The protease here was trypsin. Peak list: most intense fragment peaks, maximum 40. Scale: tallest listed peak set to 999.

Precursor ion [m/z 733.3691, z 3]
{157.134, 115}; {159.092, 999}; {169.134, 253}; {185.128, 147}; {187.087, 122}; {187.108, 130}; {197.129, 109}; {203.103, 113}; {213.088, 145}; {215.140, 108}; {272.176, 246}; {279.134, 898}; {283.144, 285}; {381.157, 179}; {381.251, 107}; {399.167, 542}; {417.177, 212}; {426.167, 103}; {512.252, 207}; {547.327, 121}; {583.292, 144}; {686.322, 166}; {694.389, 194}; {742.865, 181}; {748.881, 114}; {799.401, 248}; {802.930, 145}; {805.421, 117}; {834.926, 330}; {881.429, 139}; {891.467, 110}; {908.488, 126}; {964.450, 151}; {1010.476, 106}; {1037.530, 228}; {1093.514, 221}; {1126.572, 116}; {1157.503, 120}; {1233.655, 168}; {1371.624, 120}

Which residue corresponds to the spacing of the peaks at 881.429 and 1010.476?
Taking the difference yields 129.047, in agreement with glutamate (E), residue mass 129.043.

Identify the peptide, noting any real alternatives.
ETWLALLTIM(ox)EHTLNHPY (almost certain, 99%)

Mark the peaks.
{"y2+ +PY": 279.134, "y7+": 881.429, "y8+ +E": 1010.476, "y9+ +M(ox)": 1157.503, "y11+ +TI": 1371.624, "y11++": 686.322, "y12++ +L": 742.865, "y13++ +L": 799.401, "y15++ +LA": 891.467, "b3+ +ETW": 417.177, "b2-H2O+": 213.088, "b3-H2O+": 399.167, "b4-H2O+": 512.252, "b5-H2O+": 583.292, "a2+": 203.103, "int LA-CO": 157.134, "int LA": 185.128, "int LT-H2O": 197.129, "int LT": 215.140, "imm(W)": 159.092}

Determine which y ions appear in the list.
y2, y7, y8, y9, y11, y12, y13 and y15.

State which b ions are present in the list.
b3.